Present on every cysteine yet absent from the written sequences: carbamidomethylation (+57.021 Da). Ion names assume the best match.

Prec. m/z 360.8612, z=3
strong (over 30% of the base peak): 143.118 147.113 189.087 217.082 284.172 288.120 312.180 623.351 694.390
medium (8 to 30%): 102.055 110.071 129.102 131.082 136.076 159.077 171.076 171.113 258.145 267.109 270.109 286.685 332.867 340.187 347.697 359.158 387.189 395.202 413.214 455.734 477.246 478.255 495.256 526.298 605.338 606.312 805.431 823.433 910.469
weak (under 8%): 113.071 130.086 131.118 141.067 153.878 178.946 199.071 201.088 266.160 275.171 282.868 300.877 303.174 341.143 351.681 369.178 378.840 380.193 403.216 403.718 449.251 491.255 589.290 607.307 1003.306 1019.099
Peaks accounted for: 623.351 -> y5; 217.082 -> int(SE); 694.390 -> y6; 189.087 -> int(SE-28); 312.180 -> y5^2; 284.172 -> y2; 143.118 -> a2; 288.120 -> int(ASE); 147.113 -> y1; 171.113 -> b2; 347.697 -> y6^2; 270.109 -> int(ASE-18); 526.298 -> y4; 110.071 -> Imm-H; 823.433 -> y7; 159.077 -> int(AS); 413.214 -> y3; 129.102 -> y1-18; 131.082 -> int(AS-28); 102.055 -> Imm-E; 455.734 -> y8^2; 477.246 -> int(PLEH); 395.202 -> y3-18; 910.469 -> y8; 267.109 -> int(EH); 605.338 -> y5-18; 340.187 -> int(PLE); 359.158 -> int(ASEA); 387.189 -> b4; 805.431 -> y7-18; 258.145 -> b3; 266.160 -> y2-18; 201.088 -> int(EA); 303.174 -> y5-18^2; 380.193 -> int(LEH); 130.086 -> y1-17; 199.071 -> int(SE-18); 369.178 -> b4-18; 403.216 -> y7-18^2; 141.067 -> int(AS-18); 491.255 -> y9^2
Best candidate: VASEAPLEHK (high)
Mods: none
Chemical formula: C47H77N13O16
Explained intensity: 84%
Bond coverage: 9 of 9

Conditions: Sample species: Homo sapiens. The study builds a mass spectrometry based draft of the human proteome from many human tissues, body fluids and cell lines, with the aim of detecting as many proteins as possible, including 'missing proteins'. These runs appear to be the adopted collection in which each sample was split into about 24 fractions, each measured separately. Proteins were proteolysed with trypsin. Fragmentation | HCD.